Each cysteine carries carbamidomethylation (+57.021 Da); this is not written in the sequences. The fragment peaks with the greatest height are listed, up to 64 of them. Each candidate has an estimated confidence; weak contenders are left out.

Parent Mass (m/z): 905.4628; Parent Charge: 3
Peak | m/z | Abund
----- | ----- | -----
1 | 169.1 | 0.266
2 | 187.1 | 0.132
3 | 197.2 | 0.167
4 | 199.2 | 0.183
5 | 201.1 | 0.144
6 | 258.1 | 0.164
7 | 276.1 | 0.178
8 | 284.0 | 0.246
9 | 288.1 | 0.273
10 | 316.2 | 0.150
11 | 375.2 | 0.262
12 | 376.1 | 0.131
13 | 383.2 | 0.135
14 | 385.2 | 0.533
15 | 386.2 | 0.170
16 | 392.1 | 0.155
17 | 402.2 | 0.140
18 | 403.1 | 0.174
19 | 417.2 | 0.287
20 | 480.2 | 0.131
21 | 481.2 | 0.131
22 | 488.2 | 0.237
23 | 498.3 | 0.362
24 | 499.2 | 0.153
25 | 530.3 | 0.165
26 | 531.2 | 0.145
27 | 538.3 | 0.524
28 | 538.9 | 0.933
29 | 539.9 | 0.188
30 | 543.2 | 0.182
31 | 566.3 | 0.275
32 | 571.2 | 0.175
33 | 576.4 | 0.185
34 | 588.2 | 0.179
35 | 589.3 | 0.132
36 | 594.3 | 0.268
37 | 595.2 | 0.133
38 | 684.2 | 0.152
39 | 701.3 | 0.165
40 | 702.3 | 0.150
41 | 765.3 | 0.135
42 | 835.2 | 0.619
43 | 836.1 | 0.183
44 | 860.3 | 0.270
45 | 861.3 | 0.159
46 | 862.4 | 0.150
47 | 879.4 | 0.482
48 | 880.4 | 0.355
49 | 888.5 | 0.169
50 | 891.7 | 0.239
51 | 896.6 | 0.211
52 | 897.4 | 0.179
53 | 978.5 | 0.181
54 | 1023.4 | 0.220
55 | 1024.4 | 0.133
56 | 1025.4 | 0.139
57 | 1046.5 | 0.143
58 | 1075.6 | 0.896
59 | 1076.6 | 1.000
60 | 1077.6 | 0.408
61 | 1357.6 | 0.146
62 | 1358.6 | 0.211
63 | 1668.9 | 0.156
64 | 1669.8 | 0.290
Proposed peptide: unidentified

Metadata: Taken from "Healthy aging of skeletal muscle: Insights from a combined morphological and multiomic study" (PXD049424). Sample organism: Homo sapiens. Sample conditions: material: skeletal muscle biopsy; clinical group: healthy (no neuromuscular disorder); extract: whole tissue protein lysate, tryptic digest. Proteolytic enzyme: trypsin. Spectra from Orbitrap Fusion Lumos, fragmentation method HCD. MS2 resolution: low (0.5 m/z tolerance).